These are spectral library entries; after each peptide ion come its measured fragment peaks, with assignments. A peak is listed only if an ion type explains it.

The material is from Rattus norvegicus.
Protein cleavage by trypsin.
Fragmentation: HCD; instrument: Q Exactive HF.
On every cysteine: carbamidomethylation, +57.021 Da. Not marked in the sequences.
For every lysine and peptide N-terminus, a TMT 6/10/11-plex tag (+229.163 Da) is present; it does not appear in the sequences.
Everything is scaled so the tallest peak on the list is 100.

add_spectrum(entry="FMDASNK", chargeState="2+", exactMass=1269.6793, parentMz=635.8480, masses=np.array([120.081, 230.171, 376.276, 377.235, 623.307, 626.848, 627.337, 648.391, 763.421, 894.457]), heights=np.array([6.6, 100.0, 36.7, 8.7, 20.1, 14.8, 8.6, 16.8, 6.3, 10.8]), annotation=["immonium F", "tag ion", "y1", "b1", "b3", "precursor-H2O²⁺", "precursor-NH3²⁺", "y4", "y5", "y6"])
Confidence: 95%

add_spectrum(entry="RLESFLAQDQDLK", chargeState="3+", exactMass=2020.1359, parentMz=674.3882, masses=np.array([101.071, 120.081, 230.171, 244.093, 314.704, 376.276, 431.756, 488.294, 489.362, 523.813, 587.846, 604.388, 645.357, 668.382, 668.710, 715.425, 732.447, 766.893, 847.477, 862.489, 958.522, 975.572, 1046.607]), heights=np.array([19.2, 38.2, 42.6, 9.1, 8.4, 100.0, 10.3, 27.7, 66.1, 25.6, 24.8, 36.6, 51.9, 11.6, 25.1, 17.1, 31.6, 20.4, 32.6, 8.3, 9.3, 15.1, 17.9]), annotation=["immonium Q", "immonium F", "tag ion", "internal-QD", "b3²⁺", "y1", "b5²⁺", "b6²⁺", "y2", "b7²⁺", "b8²⁺", "y3", "b9²⁺", "precursor-H2O³⁺", "precursor-NH3³⁺", "b4", "y4", "b11²⁺", "y5", "b5", "y6-NH3", "b6", "b7"])
Confidence: 99%

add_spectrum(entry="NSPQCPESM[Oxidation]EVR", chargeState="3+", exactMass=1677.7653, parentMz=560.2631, masses=np.array([101.072, 112.087, 133.043, 158.093, 175.119, 230.171, 274.188, 344.214, 400.200, 403.248, 413.236, 431.247, 432.202, 573.298, 628.362, 637.300, 656.357, 702.346, 788.390, 799.394, 816.390, 863.393, 959.422, 1023.427]), heights=np.array([7.1, 10.8, 74.0, 10.4, 50.7, 38.7, 14.4, 12.8, 10.3, 7.1, 15.7, 100.0, 16.2, 24.9, 25.7, 19.2, 85.8, 19.5, 9.8, 93.9, 23.1, 72.3, 13.2, 10.3]), annotation=["immonium Q", "immonium R-NH3", "immonium C(cam)", "y1-NH3", "y1", "tag ion", "y2", "b1", "y7-CH4SO²⁺", "a2", "b2-H2O", "b2", "y7²⁺", "y5-CH4SO", "a4", "y5", "b4", "y6-CH4SO", "a5", "y7-CH4SO", "b5", "y7", "y8-CH4SO", "y8"])
Confidence: 99%

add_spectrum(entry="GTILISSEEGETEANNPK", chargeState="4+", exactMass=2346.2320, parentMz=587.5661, masses=np.array([102.056, 230.170, 237.168, 376.276, 388.240, 473.329, 501.324, 614.408, 701.412, 727.494, 772.454, 796.521, 814.521, 883.551]), heights=np.array([13.5, 20.4, 15.8, 66.6, 6.2, 100.0, 40.9, 85.0, 11.5, 30.3, 9.6, 4.3, 8.8, 4.4]), annotation=["immonium E", "tag ion", "y2²⁺", "y1", "b2", "y2", "b3", "b4", "y4", "b5", "y5", "b6-H2O", "b6", "b7-H2O"])
Confidence: 99%